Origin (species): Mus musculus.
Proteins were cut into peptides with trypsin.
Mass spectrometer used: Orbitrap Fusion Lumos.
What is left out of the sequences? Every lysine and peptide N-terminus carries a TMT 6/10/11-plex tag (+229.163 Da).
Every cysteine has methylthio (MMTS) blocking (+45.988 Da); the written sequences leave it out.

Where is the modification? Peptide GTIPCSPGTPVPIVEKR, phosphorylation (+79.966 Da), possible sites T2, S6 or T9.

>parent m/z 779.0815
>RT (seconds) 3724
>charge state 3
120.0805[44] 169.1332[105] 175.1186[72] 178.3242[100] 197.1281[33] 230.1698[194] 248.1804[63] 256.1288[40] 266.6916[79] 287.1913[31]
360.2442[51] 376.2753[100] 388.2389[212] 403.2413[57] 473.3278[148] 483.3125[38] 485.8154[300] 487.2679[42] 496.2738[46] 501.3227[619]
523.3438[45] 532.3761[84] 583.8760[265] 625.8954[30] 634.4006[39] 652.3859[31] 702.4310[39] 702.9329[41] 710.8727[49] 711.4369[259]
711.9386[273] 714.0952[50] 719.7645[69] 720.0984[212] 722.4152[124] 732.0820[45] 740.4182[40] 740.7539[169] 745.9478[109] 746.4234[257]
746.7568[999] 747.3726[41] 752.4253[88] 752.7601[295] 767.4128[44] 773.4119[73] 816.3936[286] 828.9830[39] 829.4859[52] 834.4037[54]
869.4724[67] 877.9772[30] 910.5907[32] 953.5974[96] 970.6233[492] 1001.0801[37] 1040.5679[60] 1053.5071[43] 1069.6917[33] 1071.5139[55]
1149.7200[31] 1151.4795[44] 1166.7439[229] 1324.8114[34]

Agreement with y9²⁺ at 634.4006, y11²⁺ at 711.4369 and y10 at 1324.8114 is found for S6 but not for T9. b2 at 388.2389, b3 at 501.3227 and b5 at 747.3726 can be explained by S6 but not by T2. The modification sits at S6, so the peptide is GTIPCS[Phospho]PGTPVPIVEKR.

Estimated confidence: confident, 98%
Peak annotations:
501.3227 → b3
970.6233 → y6
485.8154 → y6²⁺
816.3936 → b6-H3PO4
711.9386 → y11²⁺ iso1
583.8760 → y8²⁺
711.4369 → y11²⁺
746.4234 → parent-H3PO4³⁺
1166.7439 → y8
388.2389 → b2
230.1698 → whole tag
473.3278 → a3
745.9478 → y12-H3PO4²⁺
169.1332 → PV-CO internal
953.5974 → y6-NH3
532.3761 → y2
266.6916 → y2²⁺
773.4119 → parent-NH3³⁺
175.1186 → y1
1071.5139 → b9-H3PO4
360.2442 → a2
1151.4795 → b9-H2O
702.9329 → y11-H2O²⁺ iso1
747.3726 → b5
256.1288 → PGT internal
634.4006 → y9²⁺
702.4310 → y11-H2O²⁺
483.3125 → b3-H2O
1324.8114 → y10
1069.6917 → y7
197.1281 → PV internal
1149.7200 → y8-NH3
287.1913 → b1